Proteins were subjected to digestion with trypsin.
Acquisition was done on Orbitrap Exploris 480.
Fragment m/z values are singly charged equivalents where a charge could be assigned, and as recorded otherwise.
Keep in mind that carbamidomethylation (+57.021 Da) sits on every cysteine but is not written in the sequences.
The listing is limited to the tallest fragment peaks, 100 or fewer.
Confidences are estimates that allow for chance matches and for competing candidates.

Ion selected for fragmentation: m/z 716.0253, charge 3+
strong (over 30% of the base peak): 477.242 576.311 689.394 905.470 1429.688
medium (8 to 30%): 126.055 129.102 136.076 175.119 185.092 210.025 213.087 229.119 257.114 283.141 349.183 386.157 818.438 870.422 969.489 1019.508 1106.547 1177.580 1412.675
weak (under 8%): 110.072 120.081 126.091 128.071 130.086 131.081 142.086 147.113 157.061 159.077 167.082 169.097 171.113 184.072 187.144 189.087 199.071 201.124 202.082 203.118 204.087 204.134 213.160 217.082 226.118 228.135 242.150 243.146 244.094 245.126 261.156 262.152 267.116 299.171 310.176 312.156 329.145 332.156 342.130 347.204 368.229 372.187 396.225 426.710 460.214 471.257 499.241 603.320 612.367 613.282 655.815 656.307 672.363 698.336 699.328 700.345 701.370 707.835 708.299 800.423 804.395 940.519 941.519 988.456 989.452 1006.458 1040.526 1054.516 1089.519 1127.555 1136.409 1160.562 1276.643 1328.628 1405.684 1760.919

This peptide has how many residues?
Residues: 19.

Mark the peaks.
175.119 = y1 +R; 262.152 = y2 +S; 349.183 = y3 +S; 477.242 = y4 +Q; 576.311 = y5 +V; 689.394 = y6 +L; 818.438 = y7 +E; 905.470 = y8 +S; 1019.508 = y9 +N; 1106.547 = y10 +S; 1177.580 = y11 +A; 1276.643 = y12 +V; 1405.684 = y13 +E; 1760.919 = y16 +LNK; 128.071 = b1 +[+26.0157]-T; 257.114 = b2 +E; 386.157 = b3 +E; 499.241 = b4 +L; 613.282 = b5 +N; 870.422 = b7 +KE; 969.489 = b8 +V; 1040.526 = b9 +A; 1127.555 = b10 +S; 1328.628 = b12 +NS; 245.126 = y2-NH3; 332.156 = y3-NH3; 460.214 = y4-NH3; 672.363 = y6-NH3; 800.423 = y7-H2O; 1089.519 = y10-NH3; 1160.562 = y11-NH3; 426.710 = b7-H2O++; 655.815 = b12-H2O++; 656.307 = b12-NH3++; 229.119 = a2; 131.081 = int AS-CO; 159.077 = int AS; 171.113 = int VA; 184.072 = int SN-H2O; 189.087 = int SE-CO; 199.071 = int SE-H2O; 202.082 = int SN; 213.160 = int LV; 217.082 = int SE; 228.135 = int LN; 243.146 = int NK; 372.187 = int NKE; 471.257 = int NKEV

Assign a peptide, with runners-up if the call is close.
[+26.0157]-TEELNKEVASNSELVQSSR
How sure: 90%
Lower-ranked matches: -

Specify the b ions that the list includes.
b1, b2, b3, b4, b5, b7, b8, b9, b10 and b12.